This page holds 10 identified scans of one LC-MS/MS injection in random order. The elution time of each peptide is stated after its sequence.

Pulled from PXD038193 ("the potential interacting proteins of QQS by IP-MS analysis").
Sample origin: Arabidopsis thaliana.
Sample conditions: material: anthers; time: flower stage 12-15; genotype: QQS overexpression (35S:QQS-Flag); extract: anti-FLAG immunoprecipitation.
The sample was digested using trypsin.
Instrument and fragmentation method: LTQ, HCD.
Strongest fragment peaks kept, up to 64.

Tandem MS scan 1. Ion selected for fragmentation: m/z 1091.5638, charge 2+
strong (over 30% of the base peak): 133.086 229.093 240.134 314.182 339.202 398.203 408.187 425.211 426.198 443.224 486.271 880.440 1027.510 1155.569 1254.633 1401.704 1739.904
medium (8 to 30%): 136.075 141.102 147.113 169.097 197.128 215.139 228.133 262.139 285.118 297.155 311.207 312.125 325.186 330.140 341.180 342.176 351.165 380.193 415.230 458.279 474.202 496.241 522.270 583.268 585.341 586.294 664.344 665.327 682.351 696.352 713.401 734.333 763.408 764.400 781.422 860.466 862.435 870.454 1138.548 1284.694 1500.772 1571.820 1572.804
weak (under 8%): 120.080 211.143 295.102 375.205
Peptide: GGNLTPAAVFVQFPSLSAYDK - very high, 99%
Marked peaks: imm(F) (120.080), imm(Y) (136.075), internal-PA-CO (141.102), y1 (147.113), internal-PA (169.097), internal-LT-H2O (197.128), internal-LT (215.139), internal-NL (228.133), b3 (229.093), internal-PAA (240.134), y2 (262.139), a4 (314.182), internal-PAAV (339.202), internal-TPAA (341.180), b4 (342.176), internal-FVQ (375.205), a5 (415.230), b5-NH3 (426.198), b5 (443.224), internal-PAAVF (486.271), y4 (496.241), b6-H2O (522.270), y5 (583.268), internal-PAAVFV (585.341), b8-H2O (664.344), b8-NH3 (665.327), b8 (682.351), y6 (696.352), b9-H2O (763.408), b9-NH3 (764.400), b9 (781.422), y8-H2O (862.435), y16++ (870.454), y8 (880.440), y9 (1027.510), y10-NH3 (1138.548), y10 (1155.569), y11 (1254.633), y12 (1401.704), y13 (1500.772), y14 (1571.820), y16 (1739.904)
Recorded at 53.6 min

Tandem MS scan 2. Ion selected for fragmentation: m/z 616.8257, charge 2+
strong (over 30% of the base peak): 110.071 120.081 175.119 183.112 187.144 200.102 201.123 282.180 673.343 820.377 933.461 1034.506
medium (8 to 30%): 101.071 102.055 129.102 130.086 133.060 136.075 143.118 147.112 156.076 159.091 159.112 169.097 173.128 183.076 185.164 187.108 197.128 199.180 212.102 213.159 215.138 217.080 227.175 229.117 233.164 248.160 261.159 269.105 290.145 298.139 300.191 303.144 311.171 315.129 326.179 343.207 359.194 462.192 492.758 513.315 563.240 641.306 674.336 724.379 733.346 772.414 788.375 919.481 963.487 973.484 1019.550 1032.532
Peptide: VTVISGLTGDDR - very high, 99%
Marked peaks: a2 (173.128), y1 (175.119), b2-H2O (183.112), b2 (201.123), b3-H2O (282.180), y2 (290.145), b3 (300.191), internal-SGLT (359.194), y4 (462.192), y5 (563.240), y7 (733.346), y8 (820.377), y9 (933.461), y10 (1032.532)
Likely interfering peptide: AQDFVC[Carbamidomethyl]GLPAR, charge 2, m/z 617.30; its peaks: b2 (200.102), b3 (315.129), y3 (343.207), y5 (513.315), y6 (673.343), y7 (772.414), y8 (919.481), y9 (1034.506)
Recorded at 28.6 min

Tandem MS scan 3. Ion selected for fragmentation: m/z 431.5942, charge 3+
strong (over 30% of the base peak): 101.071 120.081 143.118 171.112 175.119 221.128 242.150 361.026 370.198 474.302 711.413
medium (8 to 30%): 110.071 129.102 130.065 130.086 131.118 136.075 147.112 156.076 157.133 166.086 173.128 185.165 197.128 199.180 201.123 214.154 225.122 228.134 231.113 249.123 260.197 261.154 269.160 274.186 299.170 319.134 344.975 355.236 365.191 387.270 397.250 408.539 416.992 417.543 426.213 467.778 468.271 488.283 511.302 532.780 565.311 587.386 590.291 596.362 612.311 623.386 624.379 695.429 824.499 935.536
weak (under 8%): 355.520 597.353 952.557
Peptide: VAGIQLSINHLK - very high, 99%
Marked peaks: imm(Q) (101.071), imm(H) (110.071), y1-H2O (129.102), y1-NH3 (130.086), a2 (143.118), y1 (147.112), b2 (171.112), b3 (228.134), internal-AGI (242.150), y2 (260.197), internal-GIQ (299.170), internal-IQL (355.236), internal-INH (365.191), y8-H2O++ (467.778), y8-NH3++ (468.271), y4 (511.302), y11++ (597.353), y5 (624.379), y6 (711.413), y7 (824.499), y8-NH3 (935.536), y8 (952.557)
Recorded at 34.9 min

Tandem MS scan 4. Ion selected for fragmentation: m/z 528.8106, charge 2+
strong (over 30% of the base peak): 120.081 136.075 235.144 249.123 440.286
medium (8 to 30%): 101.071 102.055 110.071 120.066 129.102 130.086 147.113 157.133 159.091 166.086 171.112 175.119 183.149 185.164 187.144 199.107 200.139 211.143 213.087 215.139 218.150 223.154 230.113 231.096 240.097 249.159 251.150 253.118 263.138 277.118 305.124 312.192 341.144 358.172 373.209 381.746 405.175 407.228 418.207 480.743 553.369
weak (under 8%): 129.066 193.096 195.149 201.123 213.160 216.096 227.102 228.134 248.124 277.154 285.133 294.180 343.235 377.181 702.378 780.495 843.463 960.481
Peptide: FEQVIPPVK - very high, 99%
Marked peaks: imm(Q) (101.071), imm(E) (102.055), imm(F) (120.081), y1-H2O (129.102), y1-NH3 (130.086), y1 (147.113), a2 (249.123), b2 (277.118), internal-PPV (294.180), y3 (343.235), a3 (377.181), b3 (405.175), y4 (440.286), y5 (553.369), y7 (780.495)
Recorded at 29.1 min

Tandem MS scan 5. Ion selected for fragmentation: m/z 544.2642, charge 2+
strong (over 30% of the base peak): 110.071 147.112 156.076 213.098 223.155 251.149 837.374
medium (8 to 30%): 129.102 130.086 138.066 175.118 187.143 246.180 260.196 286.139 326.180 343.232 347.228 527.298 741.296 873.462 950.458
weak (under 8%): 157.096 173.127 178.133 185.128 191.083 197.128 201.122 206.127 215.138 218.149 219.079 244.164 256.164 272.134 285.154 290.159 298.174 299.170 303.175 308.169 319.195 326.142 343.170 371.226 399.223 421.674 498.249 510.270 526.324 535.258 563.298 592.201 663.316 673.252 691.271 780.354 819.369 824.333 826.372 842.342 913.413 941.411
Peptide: HIGGC[Carbamidomethyl]TDTVK - very high, 99%
Marked peaks: imm(H) (110.071), y1-H2O (129.102), y1-NH3 (130.086), y1 (147.112), internal-TV-CO (173.127), internal-TV (201.122), a2 (223.155), y2 (246.180), b2 (251.149), b3-H2O (290.159), b3 (308.169), y3 (347.228), b8++ (421.674), prec-H2O++ (535.258), y5 (563.298), b7 (741.296), y7 (780.354), y8-H2O (819.369), b8-H2O (824.333), y8 (837.374), b8 (842.342), a9 (913.413), b9 (941.411), y9 (950.458)
Recorded at 7.6 min

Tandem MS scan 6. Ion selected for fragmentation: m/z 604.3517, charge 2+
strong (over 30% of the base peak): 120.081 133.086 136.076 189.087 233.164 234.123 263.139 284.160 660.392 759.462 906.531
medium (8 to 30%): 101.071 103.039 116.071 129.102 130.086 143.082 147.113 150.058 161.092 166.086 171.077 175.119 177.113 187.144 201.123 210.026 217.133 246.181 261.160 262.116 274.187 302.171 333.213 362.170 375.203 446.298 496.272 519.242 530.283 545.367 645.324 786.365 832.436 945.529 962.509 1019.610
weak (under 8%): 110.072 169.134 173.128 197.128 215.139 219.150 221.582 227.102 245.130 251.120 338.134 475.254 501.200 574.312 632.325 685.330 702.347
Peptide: STLFVDVLSVK - very high, 99%
Marked peaks: imm(F) (120.081), y1-H2O (129.102), y1-NH3 (130.086), y1 (147.113), a2 (161.092), b2-H2O (171.077), internal-LS-CO (173.128), internal-TL-CO (187.144), b2 (189.087), internal-TL-H2O (197.128), internal-LS (201.123), internal-TL (215.139), internal-LF-CO (233.164), y2 (246.181), internal-LF (261.160), b3-H2O (284.160), b3 (302.171), y3 (333.213), internal-FVD (362.170), y4 (446.298), internal-LFVD (475.254), y5 (545.367), b6-H2O (645.324), y6 (660.392), y7 (759.462), y8 (906.531), y9 (1019.610)
Recorded at 50.8 min

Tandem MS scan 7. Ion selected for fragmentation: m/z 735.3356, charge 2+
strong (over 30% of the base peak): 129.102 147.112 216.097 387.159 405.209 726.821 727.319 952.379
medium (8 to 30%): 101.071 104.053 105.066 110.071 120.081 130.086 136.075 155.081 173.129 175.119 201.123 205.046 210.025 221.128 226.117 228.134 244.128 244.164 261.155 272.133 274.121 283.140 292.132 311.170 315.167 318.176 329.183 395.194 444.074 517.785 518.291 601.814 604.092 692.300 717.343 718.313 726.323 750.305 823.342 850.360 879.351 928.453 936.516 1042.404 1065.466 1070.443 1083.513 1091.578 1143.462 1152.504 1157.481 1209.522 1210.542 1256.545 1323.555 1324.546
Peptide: RDDFTGMELSGNK - very high, 99%
Marked peaks: imm(M) (104.053), imm(F) (120.081), y1-H2O (129.102), y1-NH3 (130.086), y1 (147.112), y2-NH3 (244.128), y2 (261.155), b2 (272.133), y6-H2O++ (315.167), y3 (318.176), b3 (387.159), y4 (405.209), y5 (518.291), b6 (692.300), prec-H2O++ (726.323), prec-NH3++ (726.821), prec-NH3++ M+1 (727.319), b7 (823.342), b8 (952.379), b9 (1065.466), y10 (1083.513), b10 (1152.504), b11 (1209.522), b12 (1323.555)
Recorded at 22.4 min

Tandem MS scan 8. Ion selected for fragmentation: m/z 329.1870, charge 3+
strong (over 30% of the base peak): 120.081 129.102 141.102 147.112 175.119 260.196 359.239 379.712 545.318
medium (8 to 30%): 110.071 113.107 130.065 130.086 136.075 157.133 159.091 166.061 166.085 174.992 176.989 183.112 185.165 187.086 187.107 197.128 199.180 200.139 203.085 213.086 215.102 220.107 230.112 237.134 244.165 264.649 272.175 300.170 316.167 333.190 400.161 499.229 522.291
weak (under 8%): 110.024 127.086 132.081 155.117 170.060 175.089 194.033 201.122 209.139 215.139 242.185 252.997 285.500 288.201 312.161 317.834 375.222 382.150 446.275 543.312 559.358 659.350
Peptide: NIVHFDLK - very high, 99%
Marked peaks: imm(H) (110.071), imm(F) (120.081), y1-H2O (129.102), y1-NH3 (130.086), y1 (147.112), a2 (200.139), y2-H2O (242.185), y2 (260.196), y3 (375.222), y6++ (379.712), internal-HFD (400.161), internal-VHFD (499.229), y4 (522.291), y5 (659.350)
Recorded at 28.2 min

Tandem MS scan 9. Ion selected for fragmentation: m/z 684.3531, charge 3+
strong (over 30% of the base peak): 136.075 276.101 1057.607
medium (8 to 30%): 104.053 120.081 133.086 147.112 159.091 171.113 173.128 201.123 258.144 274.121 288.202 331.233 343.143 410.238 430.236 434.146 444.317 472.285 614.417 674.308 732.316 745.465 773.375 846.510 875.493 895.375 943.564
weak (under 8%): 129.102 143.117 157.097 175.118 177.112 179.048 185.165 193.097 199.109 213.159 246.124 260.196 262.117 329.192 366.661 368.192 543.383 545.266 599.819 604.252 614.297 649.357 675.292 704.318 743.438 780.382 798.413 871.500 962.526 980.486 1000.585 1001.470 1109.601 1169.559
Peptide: IC[Carbamidomethyl]C[Carbamidomethyl]IGAGYVGGPTMAVIALK - very high, 99%
Marked peaks: imm(M) (104.053), y1-H2O (129.102), imm(Y) (136.075), internal-IG-CO (143.117), y1 (147.112), internal-VG (157.097), internal-IG (171.113), internal-VI-CO (185.165), internal-PT (199.109), internal-VI (213.159), a2 (246.124), y2 (260.196), b2 (274.121), y3 (331.233), b3 (434.146), y4 (444.317), y9++ (472.285), y5 (543.383), b5 (604.252), y6 (614.417), b6 (675.292), a7 (704.318), b7 (732.316), y7 (745.465), y8 (846.510), b8 (895.375), y9 (943.564), y10 (1000.585), y11 (1057.607)
Recorded at 51.1 min

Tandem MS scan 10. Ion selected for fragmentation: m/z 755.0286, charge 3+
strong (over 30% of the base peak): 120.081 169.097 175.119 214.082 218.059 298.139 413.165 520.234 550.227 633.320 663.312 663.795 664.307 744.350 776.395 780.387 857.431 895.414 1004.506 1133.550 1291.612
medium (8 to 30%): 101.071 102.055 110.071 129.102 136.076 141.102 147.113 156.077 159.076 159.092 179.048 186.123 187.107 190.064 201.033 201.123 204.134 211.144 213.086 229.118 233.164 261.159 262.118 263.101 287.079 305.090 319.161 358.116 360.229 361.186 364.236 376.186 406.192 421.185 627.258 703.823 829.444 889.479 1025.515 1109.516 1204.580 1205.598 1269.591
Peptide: LLHYC[Carbamidomethyl]GLPAEDVDFINSDGK - very high, 99%
Marked peaks: imm(E) (102.055), imm(H) (110.071), imm(F) (120.081), y1-H2O (129.102), imm(Y) (136.076), y1 (147.113), y2-H2O (186.123), y2-NH3 (187.107), y2 (204.134), internal-PAE (298.139), y3 (319.161), b3 (364.236), internal-DFI (376.186), y4 (406.192), internal-PAED (413.165), y5 (520.234), internal-PAEDVD (627.258), y6 (633.320), y13++ (703.823), b6 (744.350), y7 (780.387), b7 (857.431), y8 (895.414), b9 (1025.515), y10 (1109.516), b11 (1269.591)
Likely interfering peptide: GC[Carbamidomethyl]SAEDLLLEMDR, charge 2, m/z 754.84; its peaks: y1 (175.119), b2 (218.059), b3 (305.090), y3 (421.185), y4 (550.227), y5 (663.312), y6 (776.395), y7 (889.479), y8 (1004.506), y9 (1133.550), y10 (1204.580), y11 (1291.612)
Recorded at 47.2 min